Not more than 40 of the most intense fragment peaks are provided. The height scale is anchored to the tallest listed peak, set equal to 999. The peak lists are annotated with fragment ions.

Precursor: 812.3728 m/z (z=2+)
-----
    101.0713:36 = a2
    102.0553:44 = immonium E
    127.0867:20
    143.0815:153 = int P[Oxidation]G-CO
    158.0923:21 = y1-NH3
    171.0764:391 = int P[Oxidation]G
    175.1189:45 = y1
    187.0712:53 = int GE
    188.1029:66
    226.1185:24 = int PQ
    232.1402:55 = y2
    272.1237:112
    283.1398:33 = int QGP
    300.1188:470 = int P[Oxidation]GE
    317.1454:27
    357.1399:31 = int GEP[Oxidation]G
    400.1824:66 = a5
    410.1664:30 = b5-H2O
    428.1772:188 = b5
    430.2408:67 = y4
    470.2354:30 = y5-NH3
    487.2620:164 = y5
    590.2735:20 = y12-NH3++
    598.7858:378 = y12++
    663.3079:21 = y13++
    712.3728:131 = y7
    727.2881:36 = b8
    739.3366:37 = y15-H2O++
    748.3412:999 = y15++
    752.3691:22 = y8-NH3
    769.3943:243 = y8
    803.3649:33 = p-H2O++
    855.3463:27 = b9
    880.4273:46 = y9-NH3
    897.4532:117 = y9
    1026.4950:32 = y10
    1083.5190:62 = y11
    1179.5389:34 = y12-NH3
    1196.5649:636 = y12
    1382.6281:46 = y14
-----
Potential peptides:
1) GAP[Oxidation]GEP[Oxidation]GEQGPQGPTGR	fair
Observed mass: 1622.731 Da

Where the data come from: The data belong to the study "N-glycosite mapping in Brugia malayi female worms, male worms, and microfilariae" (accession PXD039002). The sample originates from Brugia malayi. Recorded for this sample: material: whole worms; time: adult male; treatment: PNGase F deglycosylation in 18O water; extract: total tryptic peptides (no enrichment). Digested with trypsin. The experiment used Q Exactive as its mass spectrometer.